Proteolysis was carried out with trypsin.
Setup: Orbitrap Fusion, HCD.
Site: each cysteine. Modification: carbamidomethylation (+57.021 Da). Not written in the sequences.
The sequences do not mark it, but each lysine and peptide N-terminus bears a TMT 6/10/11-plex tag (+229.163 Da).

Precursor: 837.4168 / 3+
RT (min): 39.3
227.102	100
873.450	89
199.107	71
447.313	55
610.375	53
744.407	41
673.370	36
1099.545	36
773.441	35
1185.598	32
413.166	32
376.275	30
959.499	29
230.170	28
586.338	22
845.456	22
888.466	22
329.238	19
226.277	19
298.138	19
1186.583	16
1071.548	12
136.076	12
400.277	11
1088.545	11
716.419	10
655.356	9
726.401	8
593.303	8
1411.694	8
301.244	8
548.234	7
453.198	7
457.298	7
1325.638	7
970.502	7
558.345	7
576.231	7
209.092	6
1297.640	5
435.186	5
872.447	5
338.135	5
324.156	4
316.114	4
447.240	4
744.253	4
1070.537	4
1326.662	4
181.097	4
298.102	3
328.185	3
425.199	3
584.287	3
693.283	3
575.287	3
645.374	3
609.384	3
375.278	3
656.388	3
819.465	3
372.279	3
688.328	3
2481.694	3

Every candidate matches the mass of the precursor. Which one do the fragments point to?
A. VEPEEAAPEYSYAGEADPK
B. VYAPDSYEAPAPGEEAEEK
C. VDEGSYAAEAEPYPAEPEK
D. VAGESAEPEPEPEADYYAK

Candidate D, VAGESAEPEPEPEADYYAK.

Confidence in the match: near certain, 99%
Peaks accounted for: Y immonium 136.076 | int(EP-CO) 199.107 | int(EP-H2O) 209.092 | int(EP) 227.102 | whole tag 230.170 | int(EAD-H2O) 298.102 | int(AEP) 298.138 | a1 301.244 | int(EAD) 316.114 | int(PEP) 324.156 | b1 329.238 | a2 372.279 | y1 376.275 | b2 400.277 | int(PEAD) 413.166 | y2 447.313 | int(EPEP) 453.198 | b3 457.298 | a4 558.345 | int(PEADY) 576.231 | b4 586.338 | y8^2 593.303 | y3 610.375 | a5 645.374 | b5-H2O 655.356 | b5 673.370 | b6-H2O 726.401 | b6 744.407 | y4 773.441 | a7 845.456 | b7 873.450 | y5 888.466 | y6 959.499 | b8 970.502 | y7-H2O 1070.537 | a9 1071.548 | y7 1088.545 | b9 1099.545 | y8 1185.598 | a11 1297.640 | b11 1325.638 | y10 1411.694